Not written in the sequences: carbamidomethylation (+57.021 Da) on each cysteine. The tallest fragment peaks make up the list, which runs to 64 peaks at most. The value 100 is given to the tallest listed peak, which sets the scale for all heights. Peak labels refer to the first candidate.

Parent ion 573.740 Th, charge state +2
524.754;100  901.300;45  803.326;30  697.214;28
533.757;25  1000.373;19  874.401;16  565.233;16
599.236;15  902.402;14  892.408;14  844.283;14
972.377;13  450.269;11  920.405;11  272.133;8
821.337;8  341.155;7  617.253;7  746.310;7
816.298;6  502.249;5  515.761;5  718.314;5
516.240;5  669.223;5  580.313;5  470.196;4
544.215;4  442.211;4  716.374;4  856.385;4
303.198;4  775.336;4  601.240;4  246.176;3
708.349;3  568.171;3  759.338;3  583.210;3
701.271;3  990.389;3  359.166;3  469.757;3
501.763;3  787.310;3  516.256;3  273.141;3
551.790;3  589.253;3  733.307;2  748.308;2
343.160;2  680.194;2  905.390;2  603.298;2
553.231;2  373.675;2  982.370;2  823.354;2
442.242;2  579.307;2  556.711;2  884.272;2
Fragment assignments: 246.176: y2+, 272.133: b2+, 303.198: y3+, 341.155: b3-H3PO4+, 450.269: y4+, 470.196: b4-H3PO4+, 524.754: p-H3PO4++, 565.233: p-NH3++, 568.171: b4+, 579.307: y5+, 599.236: b5-H3PO4+, 669.223: a5+, 680.194: b5-NH3+, 697.214: b5+, 708.349: y6+, 746.310: b6-H3PO4+, 803.326: b7-H3PO4+, 844.283: b6+, 884.272: b7-NH3+, 892.408: y8-H3PO4+, 901.300: b7+, 902.402: b8-H3PO4+, 972.377: y8-H2O+, 982.370: b8-H2O+, 990.389: y8+, 1000.373: b8+
Proposed peptides:
#1 RDS[Phospho]EEFGVK - 99%
Modifications: phosphorylation on S3
Molecular formula: C45H72N13O20P
Matched intensity: 68%
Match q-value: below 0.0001
Species: Homo sapiens
Measured neutral mass: 1145.465 Da
Order not fixed by the main ion series: none

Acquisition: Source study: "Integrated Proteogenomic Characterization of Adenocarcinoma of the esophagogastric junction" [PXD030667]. Species sampled: Homo sapiens. The protease used was trypsin. The instrument in this experiment was autoflex.